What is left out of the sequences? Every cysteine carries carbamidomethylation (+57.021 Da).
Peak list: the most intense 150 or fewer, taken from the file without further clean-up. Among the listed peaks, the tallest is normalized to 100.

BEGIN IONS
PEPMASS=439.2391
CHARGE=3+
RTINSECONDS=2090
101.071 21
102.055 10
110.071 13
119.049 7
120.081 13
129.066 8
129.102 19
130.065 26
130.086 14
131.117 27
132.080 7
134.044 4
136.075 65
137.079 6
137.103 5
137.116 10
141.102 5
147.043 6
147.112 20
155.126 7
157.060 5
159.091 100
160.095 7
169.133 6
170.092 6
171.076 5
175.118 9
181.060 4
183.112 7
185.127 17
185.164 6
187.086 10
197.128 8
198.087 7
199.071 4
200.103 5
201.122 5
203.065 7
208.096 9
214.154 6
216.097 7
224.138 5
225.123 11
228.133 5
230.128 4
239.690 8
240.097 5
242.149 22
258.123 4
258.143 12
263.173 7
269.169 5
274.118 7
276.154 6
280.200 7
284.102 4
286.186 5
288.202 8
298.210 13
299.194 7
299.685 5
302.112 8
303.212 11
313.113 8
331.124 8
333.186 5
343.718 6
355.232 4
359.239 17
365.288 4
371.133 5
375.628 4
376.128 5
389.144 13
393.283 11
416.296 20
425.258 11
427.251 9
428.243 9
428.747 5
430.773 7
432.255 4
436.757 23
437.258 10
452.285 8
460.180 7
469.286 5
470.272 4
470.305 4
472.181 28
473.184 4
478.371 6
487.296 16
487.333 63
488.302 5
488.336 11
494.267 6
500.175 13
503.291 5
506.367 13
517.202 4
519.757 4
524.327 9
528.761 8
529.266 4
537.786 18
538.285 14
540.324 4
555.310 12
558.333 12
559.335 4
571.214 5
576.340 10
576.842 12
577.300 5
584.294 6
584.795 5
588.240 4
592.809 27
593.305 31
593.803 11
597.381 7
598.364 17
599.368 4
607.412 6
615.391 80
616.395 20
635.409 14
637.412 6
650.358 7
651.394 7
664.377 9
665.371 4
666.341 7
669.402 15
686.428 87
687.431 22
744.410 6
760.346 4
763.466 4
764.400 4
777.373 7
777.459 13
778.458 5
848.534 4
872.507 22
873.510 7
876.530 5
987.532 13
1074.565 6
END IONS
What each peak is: immonium W (159.091), y6 (686.428), y5 (615.391), y4 (487.333), y10-NH3++ (593.305), y10-H2O++ (592.809), y7++ (436.757), b2 (242.149), y7 (872.507), y6 13C (687.431), immonium Q (101.071), y3 (416.296), y5 13C (616.395), y1 (147.112), y1-H2O (129.102), y9++ (537.786), y5-NH3 (598.364), internal-AL (185.127), y6-NH3 (669.402), y1-NH3 (130.086), y9++ 13C (538.285), internal-SDW (389.144), y8 (987.532), y4 13C (488.336), y2 (303.212), b2-NH3 (225.123), y10-NH3++ 13C (593.803), y7++ 13C (437.258), y7-NH3++ (428.243), internal-QSD-H2O (313.113), internal-QSD (331.124), internal-DW (302.112), internal-DW-CO (274.118), y7 13C (873.510), immonium W 13C (160.095), internal-QS (216.097), internal-QS-H2O (198.087), internal-SD (203.065), internal-SDWA (460.180), y8++ (494.267), y9 (1074.565), y6++ (343.718), a2 (214.154), y5-NH3++ (299.685), internal-QALR (469.286), b2-H2O (224.138), y7-NH3++ 13C (428.747), internal-SDW-H2O (371.133), internal-AQ (200.103), y2-NH3 (286.186), y4-NH3 (470.305), internal-WA (258.123), internal-WA-CO (230.128), y5-NH3 13C (599.368), internal-QSDW (517.202)
Putative peptide: IQSDWAQALRK - 0.99
Mods: none
Monoisotopic mass: 1314.7044 Da
Precursor mass error: -6.8 ppm
Protein match: Proteasomal ATPase-associated factor 1 (PAAF1, Q9BRP4)
Residues: 7-17
Species: Homo sapiens
Measured neutral mass: 1314.695 Da
Residues the ladder does not order: I1-Q2

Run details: Biological source: Homo sapiens. Experimental condition: strain: HEK293; material: cells; extract: total proteome; method: SILAC labelling; fraction: 11. Peptides were generated by digestion with trypsin. Precursor fragmentation: HCD.